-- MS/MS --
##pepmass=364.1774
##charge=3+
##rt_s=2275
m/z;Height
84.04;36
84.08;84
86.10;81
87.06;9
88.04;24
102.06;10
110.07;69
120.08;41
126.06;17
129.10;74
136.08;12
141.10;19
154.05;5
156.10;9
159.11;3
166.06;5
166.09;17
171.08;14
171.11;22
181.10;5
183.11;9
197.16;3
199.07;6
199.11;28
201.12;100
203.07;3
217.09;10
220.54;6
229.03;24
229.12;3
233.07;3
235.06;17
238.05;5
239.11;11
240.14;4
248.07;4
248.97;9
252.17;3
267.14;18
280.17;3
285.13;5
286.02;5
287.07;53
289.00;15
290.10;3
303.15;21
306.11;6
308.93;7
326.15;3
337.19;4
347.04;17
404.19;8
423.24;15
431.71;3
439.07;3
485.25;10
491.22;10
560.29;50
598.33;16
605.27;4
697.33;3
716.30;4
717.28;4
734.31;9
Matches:
  DIKENSTHF 99%
Modifications: none | Cleavages seen: 7 of 8 | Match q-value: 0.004
Labelled peaks:
84.04	imm E-H2O
84.08	imm K-NH3
86.10	imm L/I
87.06	imm N
88.04	a1
102.06	imm E
110.07	imm H
120.08	imm F
166.09	y1
201.12	a2
229.12	b2
285.13	y2-H2O
303.15	y2
326.15	int STH
404.19	y3
431.71	y7 2+
491.22	y4
605.27	y5
716.30	y6-H2O
717.28	y6-NH3
734.31	y6

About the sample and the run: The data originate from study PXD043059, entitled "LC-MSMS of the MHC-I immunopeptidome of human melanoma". The sample was prepared from Homo sapiens. These peptides were analyzed without prior protease digestion. MS/MS acquired on orbitrap.